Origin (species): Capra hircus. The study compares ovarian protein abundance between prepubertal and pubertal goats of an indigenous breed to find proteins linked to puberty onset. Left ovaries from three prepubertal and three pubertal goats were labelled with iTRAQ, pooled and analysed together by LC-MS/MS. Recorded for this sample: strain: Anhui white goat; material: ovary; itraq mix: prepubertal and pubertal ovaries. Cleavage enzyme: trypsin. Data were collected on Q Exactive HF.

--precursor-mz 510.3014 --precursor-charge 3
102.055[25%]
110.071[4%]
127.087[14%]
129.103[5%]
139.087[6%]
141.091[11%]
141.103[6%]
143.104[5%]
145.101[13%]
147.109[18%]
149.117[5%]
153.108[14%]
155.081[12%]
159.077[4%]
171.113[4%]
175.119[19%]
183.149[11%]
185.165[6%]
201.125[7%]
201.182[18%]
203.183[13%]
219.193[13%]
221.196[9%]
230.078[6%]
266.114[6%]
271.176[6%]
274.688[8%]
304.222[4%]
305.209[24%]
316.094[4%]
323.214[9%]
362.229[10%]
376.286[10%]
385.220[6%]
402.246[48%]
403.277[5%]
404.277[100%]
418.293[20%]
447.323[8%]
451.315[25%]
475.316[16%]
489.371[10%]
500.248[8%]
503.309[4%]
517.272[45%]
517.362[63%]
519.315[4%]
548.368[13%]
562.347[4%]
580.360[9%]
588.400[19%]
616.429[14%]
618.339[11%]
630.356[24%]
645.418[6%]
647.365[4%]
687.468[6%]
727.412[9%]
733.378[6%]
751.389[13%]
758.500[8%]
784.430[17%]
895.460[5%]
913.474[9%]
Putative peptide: (+304.21)-VLVEGPLN(+0.98)NLR (99%)
Molecular formula: C61[13C]7H117N18[15N]O20; Intensity explained: 52%; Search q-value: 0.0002; Observed mass: 1527.882 Da; Stretches of unproven order: N9-L10
Fragment matches: {"175.12": "y1+ +R", "402.25": "y3+ +NL", "517.27": "y4+ +N(+0.98)", "630.36": "y5+ +L", "727.41": "y6+ +P", "784.43": "y7+ +G", "913.47": "y8+ +E", "404.28": "b1+ +(+304.21)-V", "517.36": "b2+ +L", "616.43": "b3+ +V", "271.18": "y2-NH3+", "385.22": "y3-NH3+", "500.25": "y4-NH3+", "895.46": "y8-H2O+", "376.29": "a1+", "489.37": "a2+", "127.09": "internal GP-CO", "155.08": "internal GP", "230.08": "internal N(+0.98)N", "102.06": "immonium E"}